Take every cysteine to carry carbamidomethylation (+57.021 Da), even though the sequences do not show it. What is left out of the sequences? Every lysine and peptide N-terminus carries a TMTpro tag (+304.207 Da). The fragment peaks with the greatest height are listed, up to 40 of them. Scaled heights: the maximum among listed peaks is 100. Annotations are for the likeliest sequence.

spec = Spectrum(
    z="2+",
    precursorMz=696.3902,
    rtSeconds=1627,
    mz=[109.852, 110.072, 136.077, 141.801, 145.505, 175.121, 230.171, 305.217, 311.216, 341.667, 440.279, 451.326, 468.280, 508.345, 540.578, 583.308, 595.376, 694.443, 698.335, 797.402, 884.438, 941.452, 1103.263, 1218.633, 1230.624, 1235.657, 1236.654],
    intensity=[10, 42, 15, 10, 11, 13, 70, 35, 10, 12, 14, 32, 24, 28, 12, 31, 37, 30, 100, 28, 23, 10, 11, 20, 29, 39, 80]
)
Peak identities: immonium Y at 136.077, cleaved tag at 305.217, a1 at 440.279, y1 at 451.326, b1 at 468.280, y2 at 508.345, b2 at 583.308, y3 at 595.376, y4 at 694.443, b3 at 698.335, b4 at 797.402, b5 at 884.438, b6 at 941.452
Top hit: YDDVSGK
Estimated confidence: confident, 99%
Mods: only the fixed ones
Formula: C49[13C]14H100N10[15N]4O20
Monoisotopic mass: 1390.7589 Da
Mass error: +5.0 ppm
Share of listed intensity explained: 52%
Bond coverage: 6 of 6
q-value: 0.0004
Protein: Teneurin-4 (Tenm4, Q3UHK6)
Organism: Mus musculus
Order taken from the database: none

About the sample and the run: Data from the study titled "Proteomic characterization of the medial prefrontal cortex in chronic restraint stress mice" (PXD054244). The sample analysed here came from Mus musculus. Recorded for this sample: material: medial prefrontal cortex. Digestion enzyme: trypsin. Spectra were acquired on Orbitrap Fusion Lumos.